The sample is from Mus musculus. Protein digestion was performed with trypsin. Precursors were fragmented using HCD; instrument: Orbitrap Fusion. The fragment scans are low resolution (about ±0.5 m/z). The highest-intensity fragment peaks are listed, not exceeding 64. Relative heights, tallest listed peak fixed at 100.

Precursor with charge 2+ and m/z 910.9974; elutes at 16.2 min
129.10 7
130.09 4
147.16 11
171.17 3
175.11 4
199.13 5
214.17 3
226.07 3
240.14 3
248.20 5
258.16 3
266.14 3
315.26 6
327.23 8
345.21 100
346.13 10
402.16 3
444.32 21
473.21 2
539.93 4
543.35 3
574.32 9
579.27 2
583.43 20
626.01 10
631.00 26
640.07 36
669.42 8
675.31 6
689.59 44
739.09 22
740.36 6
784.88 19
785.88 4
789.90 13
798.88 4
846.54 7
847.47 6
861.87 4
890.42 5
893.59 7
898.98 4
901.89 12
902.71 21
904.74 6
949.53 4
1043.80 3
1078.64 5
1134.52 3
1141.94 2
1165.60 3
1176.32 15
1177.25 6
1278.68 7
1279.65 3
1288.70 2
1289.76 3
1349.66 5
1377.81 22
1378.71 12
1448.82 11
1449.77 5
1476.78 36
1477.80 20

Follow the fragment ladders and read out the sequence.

The precursor ion (m/z 910.9974, charge 2+) has a neutral mass of 1819.980 Da.

y ions in order from the C-terminus, measured from water plus a proton (19.018):
y1 147.16: +128.14 = K/Q
y2 248.20: +101.04 = T
y3 345.21: +97.01 = P
y4 444.32: +99.11 = V
y5 543.35: +99.03 = V
What is left from the last y ion to MH+: 1277.64 = unidentified residues

Starting from a proton (1.007), the b series reads from the N-terminus:
b? 214.17: +213.16 = perhaps G + R, or N + V (order unknown)
b? 949.53: +735.36 = unidentified residues
b? 1078.64: +129.11 = E
b? 1165.60: +86.96 = S
b? 1278.68: +113.08 = L/I
b? 1377.81: +99.13 = V
b? 1476.78: +98.97 = V
Subtract the last b ion from the whole peptide (MH+, less water): 326.20 = a gap consistent with Y + Y

Reading, N- to C-terminus: (213.16 Da)(735.36 Da)ESLVVPT(K/Q) (unresolved stretches are given as masses). Mass does not tell L from I, so L stands for either.

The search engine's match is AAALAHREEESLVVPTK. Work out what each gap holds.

Gap 213.16 -> AAA (213.111)
Gap 735.36 -> LAHREE (735.366)
The peptide's calculated mass is 1819.979 Da.

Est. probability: 0.99
Fragment annotation: y1-18 129.10, y1 147.16, b3 214.17, y2 248.20, y3 345.21, y4 444.32, y5 543.35, b11-18^2 574.32, b11^2 583.43, b12-18^2 631.00, b12^2 640.07, b13^2 689.59, b14^2 or y13-18^2 739.09, precursor-18^2 901.89, b9 949.53, b10 1078.64, b11 1165.60, b12 1278.68, b12+i 1279.65, b13 1377.81, b13+i 1378.71, a14 1448.82, b14 1476.78